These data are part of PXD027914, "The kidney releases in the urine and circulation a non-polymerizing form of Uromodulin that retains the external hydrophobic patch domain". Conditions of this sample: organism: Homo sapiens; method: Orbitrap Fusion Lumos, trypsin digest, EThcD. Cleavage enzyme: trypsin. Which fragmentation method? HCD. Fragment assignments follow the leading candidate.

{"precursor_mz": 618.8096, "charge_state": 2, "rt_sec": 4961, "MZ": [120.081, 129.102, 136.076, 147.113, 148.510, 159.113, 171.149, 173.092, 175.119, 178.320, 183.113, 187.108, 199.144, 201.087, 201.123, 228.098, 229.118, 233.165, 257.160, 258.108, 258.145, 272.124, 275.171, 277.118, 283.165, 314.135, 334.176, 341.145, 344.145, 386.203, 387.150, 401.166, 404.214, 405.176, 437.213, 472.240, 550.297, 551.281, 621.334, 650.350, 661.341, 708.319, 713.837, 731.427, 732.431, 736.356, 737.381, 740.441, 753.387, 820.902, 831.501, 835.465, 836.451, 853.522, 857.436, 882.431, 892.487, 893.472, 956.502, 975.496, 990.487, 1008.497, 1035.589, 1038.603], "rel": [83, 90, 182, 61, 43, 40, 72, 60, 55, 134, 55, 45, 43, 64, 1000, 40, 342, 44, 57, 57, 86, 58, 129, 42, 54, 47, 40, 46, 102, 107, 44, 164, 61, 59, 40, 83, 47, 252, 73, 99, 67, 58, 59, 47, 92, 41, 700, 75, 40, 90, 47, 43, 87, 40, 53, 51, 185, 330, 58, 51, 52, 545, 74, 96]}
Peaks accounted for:
- 201.123: a(2)
- 737.381: y(6)
- 1008.497: y(9)
- 229.118: b(2)
- 893.472: y(8)
- 551.281: y(4)
- 401.166: b(4)
- 275.171: y(2)
- 386.203: y(3)-18
- 344.145: b(3)
- 650.350: y(5)
- 129.102: y(1)-18
- 836.451: y(7)
- 258.145: y(2)-17
- 120.081: imm(F)
- 404.214: y(3)
- 147.113: y(1)
- 405.176: FEQ internal
- 272.124: DGV internal
- 257.160: y(2)-18
- 258.108: EQ internal
- 990.487: y(9)-18
- 187.108: VS internal
- 277.118: FE internal
- 334.176: SVF internal
- 159.113: VS-28 internal
Likeliest peptide: DLDGVSVFEQK
Match probability: 0.99
Not ruled out: nothing close
Mods: none
Monoisotopic mass: 1235.6034 Da
Precursor mass error: +1.0 ppm
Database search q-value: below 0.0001
Order not shown by the fragments: D1-L2